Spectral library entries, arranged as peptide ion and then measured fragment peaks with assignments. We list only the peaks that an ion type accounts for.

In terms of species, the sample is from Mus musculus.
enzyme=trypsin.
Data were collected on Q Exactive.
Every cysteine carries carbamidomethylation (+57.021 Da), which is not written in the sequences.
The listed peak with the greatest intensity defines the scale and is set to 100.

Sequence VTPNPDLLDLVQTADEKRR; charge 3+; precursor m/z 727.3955
173.1286	19	a2
175.1189	17	y1
184.1077	12	internal PN-CO
201.1232	13	b2
212.1028	37	internal PN
213.0880	7	internal PD
588.3555	7	y4
608.3456	15	y10 2+
665.8554	22	y11 2+
722.4030	14	y12 2+
778.9417	20	y13 2+
836.4529	11	y14 2+
875.9843	3	y15-H2O 2+
876.4665	10	y15-NH3 2+
884.9806	100	y15 2+
933.4984	4	y16-NH3 2+
941.9992	10	y16 2+
947.4842	4	b9-H2O
990.5281	34	y17 2+
1177.6592	7	b11
Estimated confidence: almost certain, 99%